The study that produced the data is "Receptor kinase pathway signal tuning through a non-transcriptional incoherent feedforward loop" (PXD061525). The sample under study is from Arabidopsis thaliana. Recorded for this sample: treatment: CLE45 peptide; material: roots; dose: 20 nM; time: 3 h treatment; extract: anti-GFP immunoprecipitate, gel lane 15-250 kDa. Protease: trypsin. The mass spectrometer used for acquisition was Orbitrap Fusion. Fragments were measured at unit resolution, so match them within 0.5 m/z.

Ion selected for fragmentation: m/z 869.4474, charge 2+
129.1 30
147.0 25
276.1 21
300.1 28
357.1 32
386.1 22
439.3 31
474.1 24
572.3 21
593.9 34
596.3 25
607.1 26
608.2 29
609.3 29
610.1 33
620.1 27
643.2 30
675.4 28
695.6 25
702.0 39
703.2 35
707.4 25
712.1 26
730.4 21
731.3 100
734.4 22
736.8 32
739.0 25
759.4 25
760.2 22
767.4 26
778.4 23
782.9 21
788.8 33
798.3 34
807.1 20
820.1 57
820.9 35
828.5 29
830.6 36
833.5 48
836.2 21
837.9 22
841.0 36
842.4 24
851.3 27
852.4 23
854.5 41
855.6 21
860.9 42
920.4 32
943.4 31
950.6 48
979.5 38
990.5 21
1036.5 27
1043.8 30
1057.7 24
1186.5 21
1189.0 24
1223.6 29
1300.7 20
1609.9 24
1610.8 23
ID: KSNGQMLAINEIYEK
Assignment confidence: almost certain
Chemical formula: C75H124N20O25S
Cleavages seen: 10 of 14
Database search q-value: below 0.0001
Neutral mass: 1736.880 Da
Peak assignments:
y1-H2O	129.1
y1	147.0
y2	276.1
y3	439.3
b11++	593.9
b7	759.4
y6-NH3	778.4
b8	830.6
parent-H2O++	860.9
b9	943.4
y8	979.5
b10	1057.7
b11	1186.5
y10	1223.6
y14	1609.9
y14 iso1	1610.8